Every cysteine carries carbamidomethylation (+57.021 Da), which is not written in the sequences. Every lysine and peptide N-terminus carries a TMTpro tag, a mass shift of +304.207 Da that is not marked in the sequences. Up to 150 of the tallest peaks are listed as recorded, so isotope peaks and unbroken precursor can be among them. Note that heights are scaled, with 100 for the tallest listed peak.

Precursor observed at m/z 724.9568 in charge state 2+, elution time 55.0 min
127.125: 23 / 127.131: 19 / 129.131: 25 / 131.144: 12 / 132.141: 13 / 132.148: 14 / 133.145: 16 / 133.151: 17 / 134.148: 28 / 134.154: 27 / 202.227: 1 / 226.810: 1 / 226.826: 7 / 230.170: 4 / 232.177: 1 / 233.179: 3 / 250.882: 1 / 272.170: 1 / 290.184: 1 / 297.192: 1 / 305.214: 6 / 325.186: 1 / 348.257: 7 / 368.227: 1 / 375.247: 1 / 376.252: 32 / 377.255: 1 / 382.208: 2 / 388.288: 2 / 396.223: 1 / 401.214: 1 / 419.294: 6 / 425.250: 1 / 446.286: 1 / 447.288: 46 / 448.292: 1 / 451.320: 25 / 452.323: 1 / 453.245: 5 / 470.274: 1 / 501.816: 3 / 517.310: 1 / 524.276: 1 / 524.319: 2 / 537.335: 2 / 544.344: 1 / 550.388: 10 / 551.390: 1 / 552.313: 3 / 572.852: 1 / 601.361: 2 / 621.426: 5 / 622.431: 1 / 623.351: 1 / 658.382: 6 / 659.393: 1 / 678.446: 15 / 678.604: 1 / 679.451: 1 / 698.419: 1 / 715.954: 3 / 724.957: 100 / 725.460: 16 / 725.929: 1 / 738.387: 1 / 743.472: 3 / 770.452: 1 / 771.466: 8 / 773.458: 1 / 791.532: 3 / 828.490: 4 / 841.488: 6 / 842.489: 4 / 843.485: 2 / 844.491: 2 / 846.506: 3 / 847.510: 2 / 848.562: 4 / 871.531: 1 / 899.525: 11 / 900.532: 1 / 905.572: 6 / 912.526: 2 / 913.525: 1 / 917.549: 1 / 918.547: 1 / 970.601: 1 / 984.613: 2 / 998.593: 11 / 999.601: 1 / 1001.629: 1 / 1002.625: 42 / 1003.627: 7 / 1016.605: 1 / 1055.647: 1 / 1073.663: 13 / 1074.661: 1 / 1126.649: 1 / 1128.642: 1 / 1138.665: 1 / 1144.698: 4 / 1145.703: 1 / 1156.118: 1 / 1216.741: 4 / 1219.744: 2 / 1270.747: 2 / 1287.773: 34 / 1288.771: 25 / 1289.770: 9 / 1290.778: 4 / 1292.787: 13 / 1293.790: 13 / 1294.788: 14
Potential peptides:
1. AAPGGLGAVK (confident, 99%)
Molecular formula: C53[13C]14H115N13[15N]4O17
Theoretical neutral mass: 1447.9008 Da
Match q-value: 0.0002
Taxon: Bdellovibrio bacteriovorus
Neutral mass: 1447.899 Da
Order taken from the database: none
Explained peaks:
- tag reporter, 127.125
- tag reporter, 127.131
- tag reporter, 129.131
- tag reporter, 131.144
- tag reporter, 132.141
- tag reporter, 132.148
- tag reporter, 133.145
- tag reporter, 133.151
- tag reporter, 134.148
- tag reporter, 134.154
- intact tag, 305.214
- PGGL internal, 325.186
- a1+, 348.257
- b1+, 376.252
- b1+ iso1, 377.255
- PGGLG internal, 382.208
- a2+, 419.294
- b2+, 447.288
- b2+ iso1, 448.292
- y1+, 451.320
- y1+ iso1, 452.323
- PGGLGA internal, 453.245
- y8++, 501.816
- y9++, 537.335
- b3+, 544.344
- y2+, 550.388
- y2+ iso1, 551.390
- b4+, 601.361
- y3+, 621.426
- y3+ iso1, 622.431
- b5+, 658.382
- y4+, 678.446
- y4+ iso1, 679.451
- parent-H2O++, 715.954
- parent++, 724.957
- parent++ iso1, 725.460
- a6+, 743.472
- b6+, 771.466
- y5+, 791.532
- b7+, 828.490
- a8+, 871.531
- b8+, 899.525
- b8+ iso1, 900.532
- y7+, 905.572
- a9+, 970.601
- b9+, 998.593
- b9+ iso1, 999.601
- y8+, 1002.625
- y8+ iso1, 1003.627
- y9+, 1073.663
- y9+ iso1, 1074.661

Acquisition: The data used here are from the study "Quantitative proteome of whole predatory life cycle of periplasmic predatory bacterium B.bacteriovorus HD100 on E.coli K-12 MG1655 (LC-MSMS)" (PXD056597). The sample was prepared from Bdellovibrio bacteriovorus HD100. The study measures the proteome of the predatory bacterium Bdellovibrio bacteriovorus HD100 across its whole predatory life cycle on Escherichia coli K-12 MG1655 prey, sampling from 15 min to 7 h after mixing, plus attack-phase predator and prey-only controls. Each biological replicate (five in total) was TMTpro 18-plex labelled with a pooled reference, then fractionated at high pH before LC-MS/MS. Sample conditions: strain: HD100 and K-12 MG1655; material: cell pellet; genotype: wild type; medium: Ca/HEPES buffer. Digestion enzyme: trypsin. The peptides were measured on Orbitrap Fusion Lumos.